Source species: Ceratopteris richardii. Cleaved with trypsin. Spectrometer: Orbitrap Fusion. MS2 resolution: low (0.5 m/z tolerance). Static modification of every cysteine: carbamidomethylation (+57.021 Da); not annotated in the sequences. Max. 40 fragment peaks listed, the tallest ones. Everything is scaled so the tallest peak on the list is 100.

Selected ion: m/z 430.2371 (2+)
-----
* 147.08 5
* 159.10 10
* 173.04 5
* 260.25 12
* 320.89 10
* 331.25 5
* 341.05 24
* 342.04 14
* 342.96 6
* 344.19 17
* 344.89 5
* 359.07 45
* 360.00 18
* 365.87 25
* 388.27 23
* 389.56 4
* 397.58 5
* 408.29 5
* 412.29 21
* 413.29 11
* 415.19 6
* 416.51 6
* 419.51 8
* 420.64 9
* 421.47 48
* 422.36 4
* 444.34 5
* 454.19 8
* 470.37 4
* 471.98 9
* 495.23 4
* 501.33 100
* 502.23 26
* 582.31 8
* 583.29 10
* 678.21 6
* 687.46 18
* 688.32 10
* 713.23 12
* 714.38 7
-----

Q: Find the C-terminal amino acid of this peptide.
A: Residue: lysine (K).

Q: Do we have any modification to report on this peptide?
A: None to report.

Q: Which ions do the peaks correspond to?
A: {"147.08": "y1 +K", "260.25": "y2 +L", "388.27": "y3 +Q", "501.33": "y4 +L", "687.46": "y5 +W", "344.19": "y5++", "173.04": "b2 +DG", "359.07": "b3 +W", "713.23": "b6 +LQL", "341.05": "b3-H2O", "454.19": "b4-H2O", "582.31": "b5-H2O", "583.29": "b5-NH3", "331.25": "a3", "421.47": "precursor-H2O++", "159.10": "immonium W", "502.23": "y4 isotope", "688.32": "y5 isotope", "714.38": "b6 isotope"}

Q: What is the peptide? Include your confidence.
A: DGWLQLK, probability 99%

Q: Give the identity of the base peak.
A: Identity of m/z 501.33: y4 - the last 4 residues (LQLK), charge 1+.

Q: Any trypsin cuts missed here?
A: Zero missed sites.

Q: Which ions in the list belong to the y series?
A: y1, y2, y3, y4 and y5.

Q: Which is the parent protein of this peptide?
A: Lipoxygenase (KP509_04G085300, A0A8T2V210), residues 783 to 789.